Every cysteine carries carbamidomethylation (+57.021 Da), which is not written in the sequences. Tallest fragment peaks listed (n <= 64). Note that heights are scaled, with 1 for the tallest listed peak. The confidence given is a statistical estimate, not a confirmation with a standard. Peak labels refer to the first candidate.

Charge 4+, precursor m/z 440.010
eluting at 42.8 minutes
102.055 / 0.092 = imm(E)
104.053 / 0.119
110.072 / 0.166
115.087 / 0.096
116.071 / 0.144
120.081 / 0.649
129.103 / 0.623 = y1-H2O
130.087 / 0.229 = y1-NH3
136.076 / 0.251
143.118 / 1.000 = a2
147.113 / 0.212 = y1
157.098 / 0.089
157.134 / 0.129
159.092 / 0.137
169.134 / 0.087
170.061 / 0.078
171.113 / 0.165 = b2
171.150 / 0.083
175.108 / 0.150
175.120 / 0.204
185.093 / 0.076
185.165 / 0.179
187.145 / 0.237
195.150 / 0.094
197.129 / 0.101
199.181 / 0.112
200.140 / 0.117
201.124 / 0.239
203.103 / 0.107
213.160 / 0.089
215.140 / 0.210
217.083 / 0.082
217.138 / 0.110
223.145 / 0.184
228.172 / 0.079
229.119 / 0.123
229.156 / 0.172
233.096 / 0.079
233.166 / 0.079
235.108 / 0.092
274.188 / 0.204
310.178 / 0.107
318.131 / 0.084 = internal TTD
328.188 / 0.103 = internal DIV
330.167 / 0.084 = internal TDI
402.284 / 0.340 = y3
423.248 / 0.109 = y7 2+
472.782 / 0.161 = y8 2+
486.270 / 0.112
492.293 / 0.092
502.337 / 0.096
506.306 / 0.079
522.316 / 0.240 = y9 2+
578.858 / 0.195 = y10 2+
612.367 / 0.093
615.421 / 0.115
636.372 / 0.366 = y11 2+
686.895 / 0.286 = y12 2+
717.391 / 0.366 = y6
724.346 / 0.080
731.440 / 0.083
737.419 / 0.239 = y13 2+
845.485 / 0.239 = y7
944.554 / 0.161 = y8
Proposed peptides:
- GLITTDIVVKAEDVRK (99%)
Mods: none | Matched intensity: 47% | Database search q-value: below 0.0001 | Order taken from the database: G1-L2, A11-D13, V14-R15

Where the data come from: Sample conditions: organism: mouse cecal microbiota; treatment: 100% U-13C glucose labelling; medium: deoxygenated M9 medium with 0.3 g/L sodium thioglycolate; setting: anaerobic incubation. The peptides result from digestion with trypsin. The peptide ions were fragmented by HCD; the mass spectrometer was Orbitrap Fusion Lumos.